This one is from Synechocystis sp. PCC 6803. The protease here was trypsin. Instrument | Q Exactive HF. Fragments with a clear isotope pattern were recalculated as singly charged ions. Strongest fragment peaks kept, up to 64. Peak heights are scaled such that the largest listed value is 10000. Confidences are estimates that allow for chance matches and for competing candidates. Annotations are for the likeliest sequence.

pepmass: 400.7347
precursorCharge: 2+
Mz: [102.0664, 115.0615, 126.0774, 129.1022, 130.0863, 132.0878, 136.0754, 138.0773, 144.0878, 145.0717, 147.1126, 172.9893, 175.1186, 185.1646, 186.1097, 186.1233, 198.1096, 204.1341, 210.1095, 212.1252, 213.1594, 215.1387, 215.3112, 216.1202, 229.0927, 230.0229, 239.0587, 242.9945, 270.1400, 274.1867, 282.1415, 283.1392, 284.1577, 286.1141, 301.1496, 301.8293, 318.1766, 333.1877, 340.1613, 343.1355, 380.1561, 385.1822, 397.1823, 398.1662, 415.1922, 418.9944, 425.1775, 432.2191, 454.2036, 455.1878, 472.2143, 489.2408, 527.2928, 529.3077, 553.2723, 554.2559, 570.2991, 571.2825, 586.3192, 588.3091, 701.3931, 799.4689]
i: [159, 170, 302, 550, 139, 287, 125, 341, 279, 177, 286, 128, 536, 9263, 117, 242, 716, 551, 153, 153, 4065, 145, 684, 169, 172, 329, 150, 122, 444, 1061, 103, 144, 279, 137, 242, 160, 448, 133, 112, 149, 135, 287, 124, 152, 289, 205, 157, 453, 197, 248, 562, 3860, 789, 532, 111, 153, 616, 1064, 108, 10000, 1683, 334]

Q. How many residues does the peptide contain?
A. The peptide has 8 residues.

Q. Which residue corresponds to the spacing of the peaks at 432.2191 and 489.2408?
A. Peak-to-peak difference 57.0217; matches glycine (G), residue mass 57.0215.

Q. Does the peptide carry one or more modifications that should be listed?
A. Negative.

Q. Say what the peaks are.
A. 147.1126 [y1], 204.1341 [y2], 318.1766 [y3], 432.2191 [y4], 489.2408 [y5], 588.3091 [y6], 701.3931 [y7], 213.1594 [b2], 129.1022 [y1-H2O], 130.0863 [y1-NH3], 186.1233 [y2-H2O], 301.1496 [y3-NH3], 415.1922 [y4-NH3], 472.2143 [y5-NH3], 571.2825 [y6-NH3], 185.1646 [a2], 229.0927 [int(NN)], 286.1141 [int(GNN)], 343.1355 [int(GNNG)], 385.1822 [int(VGNN)]

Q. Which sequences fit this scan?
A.
#1 VLVGNNGK | 0.99

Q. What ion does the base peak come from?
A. Ion y6 is the peak at m/z 588.3091: the last 6 residues (VGNNGK), charge 1+.

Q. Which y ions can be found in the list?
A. y1, y2, y3, y4, y5, y6 and y7.

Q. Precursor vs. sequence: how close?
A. The calculated value is m/z 400.7349, and the resulting error is -0.4 ppm.

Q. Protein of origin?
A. Soluble hydrogenase 42 kD subunit (sll1559, P74281), residues 81 to 88.